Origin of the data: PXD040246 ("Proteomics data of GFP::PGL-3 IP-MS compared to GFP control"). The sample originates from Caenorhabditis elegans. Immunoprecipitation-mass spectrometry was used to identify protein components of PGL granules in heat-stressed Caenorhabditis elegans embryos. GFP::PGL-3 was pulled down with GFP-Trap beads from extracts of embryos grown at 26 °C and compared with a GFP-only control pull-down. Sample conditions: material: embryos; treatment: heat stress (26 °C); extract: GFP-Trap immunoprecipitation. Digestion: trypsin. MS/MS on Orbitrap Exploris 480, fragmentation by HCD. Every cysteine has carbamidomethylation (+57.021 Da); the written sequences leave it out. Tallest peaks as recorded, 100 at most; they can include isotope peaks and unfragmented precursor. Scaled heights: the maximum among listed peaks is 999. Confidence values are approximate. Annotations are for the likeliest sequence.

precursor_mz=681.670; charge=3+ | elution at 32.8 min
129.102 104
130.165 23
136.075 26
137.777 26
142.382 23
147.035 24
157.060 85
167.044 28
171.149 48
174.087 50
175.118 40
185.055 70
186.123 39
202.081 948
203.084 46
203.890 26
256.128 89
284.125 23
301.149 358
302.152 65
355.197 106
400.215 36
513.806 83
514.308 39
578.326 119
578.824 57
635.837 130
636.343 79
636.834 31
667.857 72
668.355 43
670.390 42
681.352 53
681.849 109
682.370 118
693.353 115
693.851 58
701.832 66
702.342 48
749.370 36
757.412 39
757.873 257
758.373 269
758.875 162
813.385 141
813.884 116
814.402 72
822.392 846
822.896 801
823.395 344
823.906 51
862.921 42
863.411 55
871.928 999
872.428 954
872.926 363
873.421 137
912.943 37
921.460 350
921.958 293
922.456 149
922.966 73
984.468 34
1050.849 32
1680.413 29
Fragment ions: 175.118 is y1 +R; 670.390 is y6; 757.412 is y7 +S; 513.806 is y9 2+ +LR; 578.326 is y10 2+ +E; 635.837 is y11 2+ +D; 693.353 is y12 2+ +D; 757.873 is y13 2+ +E; 822.392 is y14 2+ +E; 871.928 is y15 2+ +V; 921.460 is y16 2+ +V; 202.081 is b2 +SN; 301.149 is b3 +V; 400.215 is b4 +V; 813.385 is y14-H2O 2+; 862.921 is y15-H2O 2+; 863.411 is y15-NH3 2+; 912.943 is y16-NH3 2+; 185.055 is b2-NH3; 284.125 is b3-NH3; 174.087 is a2; 203.084 is b2 M+1; 302.152 is b3 M+1; 514.308 is y9 2+ M+1; 578.824 is y10 2+ M+1; 636.343 is y11 2+ M+1; 693.851 is y12 2+ M+1; 758.373 is y13 2+ M+1; 758.875 is y13 2+ M+2; 813.884 is y14-H2O 2+ M+1; 822.896 is y14 2+ M+1; 823.395 is y14 2+ M+2; 872.428 is y15 2+ M+1; 872.926 is y15 2+ M+2; 873.421 is y15 2+ M+3; 921.958 is y16 2+ M+1; 922.456 is y16 2+ M+2; 922.966 is y16 2+ M+3
Possible peptides: {"SNVVEEDDELRSPTPLSR": "99%"}
Molecular formula: C84H139N25O34
Calculated monoisotopic mass: 2041.9916 Da
Share of listed intensity explained: 86%
Cleavages seen: 11 of 17
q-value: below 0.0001
Organism: Caenorhabditis elegans